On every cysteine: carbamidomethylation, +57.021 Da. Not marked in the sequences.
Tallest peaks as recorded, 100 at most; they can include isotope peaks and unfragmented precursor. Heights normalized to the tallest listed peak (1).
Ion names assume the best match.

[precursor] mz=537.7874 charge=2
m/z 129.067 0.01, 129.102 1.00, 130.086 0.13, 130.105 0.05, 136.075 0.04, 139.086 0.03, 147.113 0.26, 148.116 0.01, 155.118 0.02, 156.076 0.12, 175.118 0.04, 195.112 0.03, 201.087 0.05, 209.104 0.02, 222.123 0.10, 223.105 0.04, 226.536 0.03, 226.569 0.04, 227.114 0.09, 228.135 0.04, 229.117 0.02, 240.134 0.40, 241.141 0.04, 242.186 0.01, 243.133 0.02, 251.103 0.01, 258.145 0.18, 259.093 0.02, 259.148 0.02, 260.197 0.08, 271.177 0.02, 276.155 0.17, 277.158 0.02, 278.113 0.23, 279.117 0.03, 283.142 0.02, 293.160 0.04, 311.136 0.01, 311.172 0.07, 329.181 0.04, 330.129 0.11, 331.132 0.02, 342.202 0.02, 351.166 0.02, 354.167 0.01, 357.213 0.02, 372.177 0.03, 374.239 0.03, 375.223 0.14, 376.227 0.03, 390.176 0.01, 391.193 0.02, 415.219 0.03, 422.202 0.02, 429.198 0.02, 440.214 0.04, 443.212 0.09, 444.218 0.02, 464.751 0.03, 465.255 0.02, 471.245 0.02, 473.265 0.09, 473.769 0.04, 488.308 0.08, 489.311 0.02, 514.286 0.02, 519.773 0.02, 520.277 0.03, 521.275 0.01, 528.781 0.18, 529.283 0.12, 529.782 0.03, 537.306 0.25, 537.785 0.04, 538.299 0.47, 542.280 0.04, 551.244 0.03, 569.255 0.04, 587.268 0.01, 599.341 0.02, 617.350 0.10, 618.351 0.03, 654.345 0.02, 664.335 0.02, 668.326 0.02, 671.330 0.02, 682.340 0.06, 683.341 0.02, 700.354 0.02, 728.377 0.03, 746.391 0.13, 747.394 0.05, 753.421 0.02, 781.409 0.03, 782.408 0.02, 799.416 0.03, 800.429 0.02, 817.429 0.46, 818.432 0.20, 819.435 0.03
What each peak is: 129.102: y_1-H2O, 130.086: y_1-NH3, 130.105: y_1-H2O M+1, 147.113: y_1, 148.116: y_1 M+1, 201.087: internal AE, 229.117: internal VE, 240.134: b_2-H2O, 243.133: internal EI, 258.145: b_2, 259.093: internal EE, 259.148: b_2 M+1, 276.155: y_2, 277.158: y_2 M+1, 311.172: b_3-H2O, 329.181: b_3, 330.129: internal AEE, 331.132: internal AEE M+1, 342.202: internal EIV, 354.167: internal EEI-H2O, 357.213: y_3-H2O, 372.177: internal EEI, 375.223: y_3, 376.227: y_3 M+1, 440.214: b_4-H2O, 443.212: internal AEEI, 444.218: internal AEEI M+1, 464.751: y_8-NH3^2+, 465.255: y_8-NH3^2+ M+1, 471.245: internal EEIV, 473.265: y_8^2+, 473.769: y_8^2+ M+1, 488.308: y_4, 489.311: y_4 M+1, 528.781: precursor-H2O^2+, 529.283: precursor-H2O^2+ M+1, 529.782: precursor-H2O^2+ M+2, 537.785: precursor^2+, 569.255: b_5-H2O, 587.268: b_5, 599.341: y_5-H2O, 617.350: y_5, 618.351: y_5 M+1, 682.340: b_6-H2O, 683.341: b_6-H2O M+1, 700.354: b_6, 728.377: y_6-H2O, 746.391: y_6, 747.394: y_6 M+1, 781.409: b_7-H2O, 782.408: b_7-H2O M+1, 799.416: b_7, 817.429: y_7, 818.432: y_7 M+1, 819.435: y_7 M+2
Best candidate: EKAEEIVEK, probability 0.99
Mods: none; Formula: C46H79N11O18; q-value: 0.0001; Protein match: Translation initiation factor IF-2 (infB, A0A7V4NFJ5); Position in protein: 432-440; Taxon: Fervidobacterium pennivorans; Measured neutral mass: 1073.560 Da; Stretches of unproven order: none

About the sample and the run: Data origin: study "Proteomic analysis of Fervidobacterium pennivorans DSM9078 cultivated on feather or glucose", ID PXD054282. Source species: Fervidobacterium pennivorans DSM 9078. Sample conditions: strain: DSM 9078; genome: CP003260. Proteins were cut into peptides with trypsin. Mass spectrometer used: Orbitrap Exploris 480.